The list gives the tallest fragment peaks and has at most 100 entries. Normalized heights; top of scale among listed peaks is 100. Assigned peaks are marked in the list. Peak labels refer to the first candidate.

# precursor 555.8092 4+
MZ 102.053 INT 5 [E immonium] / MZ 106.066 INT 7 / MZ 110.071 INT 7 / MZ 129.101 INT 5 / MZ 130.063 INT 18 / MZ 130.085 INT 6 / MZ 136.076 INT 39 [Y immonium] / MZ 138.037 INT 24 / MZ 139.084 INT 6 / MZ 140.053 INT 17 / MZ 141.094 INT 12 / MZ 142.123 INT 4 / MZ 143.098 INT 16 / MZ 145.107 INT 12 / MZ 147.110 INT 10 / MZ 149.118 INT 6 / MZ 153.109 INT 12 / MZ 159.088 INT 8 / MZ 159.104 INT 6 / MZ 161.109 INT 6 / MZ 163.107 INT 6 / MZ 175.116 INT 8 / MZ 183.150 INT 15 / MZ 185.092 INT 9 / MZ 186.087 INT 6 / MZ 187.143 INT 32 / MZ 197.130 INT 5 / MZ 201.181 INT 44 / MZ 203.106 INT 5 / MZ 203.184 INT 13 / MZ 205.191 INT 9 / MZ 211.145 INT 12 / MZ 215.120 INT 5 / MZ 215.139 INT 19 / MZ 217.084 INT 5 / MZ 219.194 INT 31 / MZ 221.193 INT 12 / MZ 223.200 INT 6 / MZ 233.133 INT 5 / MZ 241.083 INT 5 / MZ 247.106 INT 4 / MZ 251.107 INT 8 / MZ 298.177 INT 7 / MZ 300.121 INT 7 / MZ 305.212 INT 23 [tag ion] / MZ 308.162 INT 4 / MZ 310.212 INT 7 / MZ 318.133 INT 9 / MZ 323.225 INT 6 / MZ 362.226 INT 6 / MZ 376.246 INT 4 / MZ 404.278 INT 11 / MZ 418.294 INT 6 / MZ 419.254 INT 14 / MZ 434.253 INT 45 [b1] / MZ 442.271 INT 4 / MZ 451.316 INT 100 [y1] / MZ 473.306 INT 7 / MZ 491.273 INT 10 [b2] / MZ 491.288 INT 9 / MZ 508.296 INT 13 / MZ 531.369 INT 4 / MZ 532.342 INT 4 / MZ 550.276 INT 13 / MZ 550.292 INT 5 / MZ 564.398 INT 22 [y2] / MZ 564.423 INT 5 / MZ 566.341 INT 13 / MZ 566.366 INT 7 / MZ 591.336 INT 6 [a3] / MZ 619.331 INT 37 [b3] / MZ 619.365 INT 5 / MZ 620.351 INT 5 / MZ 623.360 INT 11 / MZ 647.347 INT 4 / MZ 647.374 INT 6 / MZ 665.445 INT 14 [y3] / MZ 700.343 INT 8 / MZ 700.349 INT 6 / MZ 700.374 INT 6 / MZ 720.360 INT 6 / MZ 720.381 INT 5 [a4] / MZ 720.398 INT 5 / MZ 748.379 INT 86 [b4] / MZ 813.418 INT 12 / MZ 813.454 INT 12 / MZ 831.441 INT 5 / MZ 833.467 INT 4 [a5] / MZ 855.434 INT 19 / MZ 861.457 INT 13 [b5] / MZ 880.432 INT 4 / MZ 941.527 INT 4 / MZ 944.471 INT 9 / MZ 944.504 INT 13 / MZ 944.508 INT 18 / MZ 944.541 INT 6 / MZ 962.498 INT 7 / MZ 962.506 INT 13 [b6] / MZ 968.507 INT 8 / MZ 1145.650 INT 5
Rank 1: [iTRAQ8plex]-EGQEITITTDYTIK[iTRAQ8plex] (confidence 99%)
Modifications: an iTRAQ 8-plex tag on the N-terminus and an iTRAQ 8-plex tag on K14
Formula: C84[13C]14H162N22[15N]2O33
Calculated mass: 2219.2147 Da
Precursor mass error: -3.1 ppm
Explained intensity: 35%
Bond coverage: 9 of 13
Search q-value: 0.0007
Precursor neutral mass: 2219.208 Da
Order not shown by the fragments: I7-Y11

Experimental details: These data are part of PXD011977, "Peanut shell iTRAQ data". Material from Arachis hypogaea was analysed. Digestion enzyme: trypsin. The spectra were recorded on TripleTOF 5600.